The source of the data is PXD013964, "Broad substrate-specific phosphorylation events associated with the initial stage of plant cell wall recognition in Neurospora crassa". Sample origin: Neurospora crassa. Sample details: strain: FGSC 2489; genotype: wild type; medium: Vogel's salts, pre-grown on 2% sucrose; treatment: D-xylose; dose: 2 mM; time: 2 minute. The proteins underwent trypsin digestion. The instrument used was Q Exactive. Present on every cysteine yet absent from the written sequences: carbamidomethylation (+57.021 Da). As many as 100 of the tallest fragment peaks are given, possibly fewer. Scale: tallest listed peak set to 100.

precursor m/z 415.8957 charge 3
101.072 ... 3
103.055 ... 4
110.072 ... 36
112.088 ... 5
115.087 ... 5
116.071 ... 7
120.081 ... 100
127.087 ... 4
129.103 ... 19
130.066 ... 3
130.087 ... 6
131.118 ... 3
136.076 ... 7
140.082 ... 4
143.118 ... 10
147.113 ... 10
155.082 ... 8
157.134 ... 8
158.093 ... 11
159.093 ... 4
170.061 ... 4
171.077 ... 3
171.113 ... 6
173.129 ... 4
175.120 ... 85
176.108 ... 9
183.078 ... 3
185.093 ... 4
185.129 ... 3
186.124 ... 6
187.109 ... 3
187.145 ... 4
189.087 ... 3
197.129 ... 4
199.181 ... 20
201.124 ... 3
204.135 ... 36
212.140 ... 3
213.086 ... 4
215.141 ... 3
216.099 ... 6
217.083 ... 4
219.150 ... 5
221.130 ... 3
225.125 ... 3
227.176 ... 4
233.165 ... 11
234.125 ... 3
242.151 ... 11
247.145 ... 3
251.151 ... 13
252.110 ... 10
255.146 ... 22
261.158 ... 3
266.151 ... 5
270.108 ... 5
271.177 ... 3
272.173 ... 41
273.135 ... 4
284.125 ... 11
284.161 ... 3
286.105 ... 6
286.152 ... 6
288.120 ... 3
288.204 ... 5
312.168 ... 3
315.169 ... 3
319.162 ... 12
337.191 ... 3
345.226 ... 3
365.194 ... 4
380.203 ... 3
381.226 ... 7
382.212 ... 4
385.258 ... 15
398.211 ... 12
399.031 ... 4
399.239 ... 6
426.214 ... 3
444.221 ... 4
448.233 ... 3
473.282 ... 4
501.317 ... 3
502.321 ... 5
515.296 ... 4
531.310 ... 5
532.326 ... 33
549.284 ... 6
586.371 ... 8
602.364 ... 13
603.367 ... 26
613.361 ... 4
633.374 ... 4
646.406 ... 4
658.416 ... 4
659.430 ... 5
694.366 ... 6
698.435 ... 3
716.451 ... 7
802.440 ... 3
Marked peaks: 110.072 (imm H) | 112.088 (imm R-17) | 120.081 (imm F) | 158.093 (y1-17) | 175.120 (y1) | 216.099 (internal NT) | 233.165 (a2) | 251.151 (internal LH) | 252.110 (internal HN) | 255.146 (y2-17) | 261.158 (b2) | 272.173 (y2) | 365.194 (internal LHN) | 380.203 (b3-18) | 385.258 (y3) | 515.296 (y4-17) | 532.326 (y4) | 633.374 (y5)
Possible peptides:
1. FLHNTTFLPR - 99%
Chemical formula: C59H88N16O14
Precursor mass error: -1.1 ppm
Bonds covered: 6 of 9
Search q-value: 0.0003
Source protein: Mito ribosomal protein S22 (NCU00599, Q7SI52)
Species: Neurospora crassa